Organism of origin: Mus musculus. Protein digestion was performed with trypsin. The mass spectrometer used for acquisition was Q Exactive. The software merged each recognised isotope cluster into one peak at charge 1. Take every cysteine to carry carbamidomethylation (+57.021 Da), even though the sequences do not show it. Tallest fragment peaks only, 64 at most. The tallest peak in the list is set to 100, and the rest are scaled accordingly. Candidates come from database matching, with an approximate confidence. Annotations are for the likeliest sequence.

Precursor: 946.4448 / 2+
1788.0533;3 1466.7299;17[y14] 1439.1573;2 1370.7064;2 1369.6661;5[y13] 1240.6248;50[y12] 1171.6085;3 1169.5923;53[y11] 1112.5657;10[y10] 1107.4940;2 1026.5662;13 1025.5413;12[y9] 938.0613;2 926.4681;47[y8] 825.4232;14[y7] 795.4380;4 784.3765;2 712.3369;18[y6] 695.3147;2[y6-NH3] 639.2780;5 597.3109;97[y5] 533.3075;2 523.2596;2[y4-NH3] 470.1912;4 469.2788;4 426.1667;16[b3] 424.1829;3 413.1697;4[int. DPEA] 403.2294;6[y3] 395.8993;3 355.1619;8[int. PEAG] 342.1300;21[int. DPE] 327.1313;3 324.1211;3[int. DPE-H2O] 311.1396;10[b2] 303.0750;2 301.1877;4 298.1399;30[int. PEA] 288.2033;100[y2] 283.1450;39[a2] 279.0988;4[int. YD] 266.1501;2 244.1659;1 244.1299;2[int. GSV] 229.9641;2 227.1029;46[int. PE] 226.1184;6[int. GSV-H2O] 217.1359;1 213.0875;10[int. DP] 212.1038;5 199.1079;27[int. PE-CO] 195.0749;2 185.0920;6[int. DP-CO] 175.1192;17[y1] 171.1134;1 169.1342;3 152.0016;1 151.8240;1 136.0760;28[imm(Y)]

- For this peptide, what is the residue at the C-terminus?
  Arginine (R).

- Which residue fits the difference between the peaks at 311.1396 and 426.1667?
  Here the gap is 115.0271, a match for aspartate (D) with its residue mass of 115.0269.

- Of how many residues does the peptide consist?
  Peptide length = 17 residues.

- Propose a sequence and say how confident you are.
  FYDPEAGSVTLDGHDLR
Probability correct: 99%
Lower-ranked matches: none

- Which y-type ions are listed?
  y1, y2, y3, y5, y6, y7, y8, y9, y10, y11, y12, y13 and y14.